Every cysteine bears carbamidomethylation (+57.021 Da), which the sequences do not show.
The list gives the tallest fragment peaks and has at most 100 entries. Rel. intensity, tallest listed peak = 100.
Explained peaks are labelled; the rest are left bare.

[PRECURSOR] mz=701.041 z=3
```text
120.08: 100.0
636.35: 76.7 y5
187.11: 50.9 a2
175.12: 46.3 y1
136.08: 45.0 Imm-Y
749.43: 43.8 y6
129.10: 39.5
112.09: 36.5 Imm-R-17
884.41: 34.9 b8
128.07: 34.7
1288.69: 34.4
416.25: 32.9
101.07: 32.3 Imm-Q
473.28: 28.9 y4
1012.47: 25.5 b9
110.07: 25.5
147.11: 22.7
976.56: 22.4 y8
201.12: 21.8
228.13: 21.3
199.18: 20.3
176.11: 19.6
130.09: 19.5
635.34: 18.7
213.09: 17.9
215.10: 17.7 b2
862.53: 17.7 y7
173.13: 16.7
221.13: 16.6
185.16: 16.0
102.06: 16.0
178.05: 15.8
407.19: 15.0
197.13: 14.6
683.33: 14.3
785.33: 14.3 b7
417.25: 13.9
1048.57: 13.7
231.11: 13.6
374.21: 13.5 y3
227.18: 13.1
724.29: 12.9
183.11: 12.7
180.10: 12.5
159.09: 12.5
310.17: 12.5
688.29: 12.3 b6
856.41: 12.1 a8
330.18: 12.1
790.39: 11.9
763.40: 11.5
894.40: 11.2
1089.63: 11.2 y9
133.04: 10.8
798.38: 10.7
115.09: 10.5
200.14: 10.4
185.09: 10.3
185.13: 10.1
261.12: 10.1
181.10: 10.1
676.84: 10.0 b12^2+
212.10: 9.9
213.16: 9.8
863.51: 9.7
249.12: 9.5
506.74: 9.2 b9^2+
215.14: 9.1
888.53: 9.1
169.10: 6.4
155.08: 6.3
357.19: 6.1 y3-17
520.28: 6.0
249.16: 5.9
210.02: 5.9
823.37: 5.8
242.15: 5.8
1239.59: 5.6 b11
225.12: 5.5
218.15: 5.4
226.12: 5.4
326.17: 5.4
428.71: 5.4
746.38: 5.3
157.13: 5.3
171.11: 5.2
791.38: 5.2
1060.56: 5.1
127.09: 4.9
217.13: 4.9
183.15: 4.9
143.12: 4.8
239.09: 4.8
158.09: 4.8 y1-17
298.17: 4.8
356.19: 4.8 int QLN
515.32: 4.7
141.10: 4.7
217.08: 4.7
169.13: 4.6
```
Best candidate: N[+0.9840]VDSRDPVQLNLLYVQAR (prob. 0.99)
Calculated mass: 2100.0964 Da
Bond coverage: 12 of 17
Neutral mass: 2100.101 Da

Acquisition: Sample species: Homo sapiens. Recorded for this sample: material: colon tissue; method: LC-MS/MS, Q Exactive HF. Precursors were fragmented using HCD.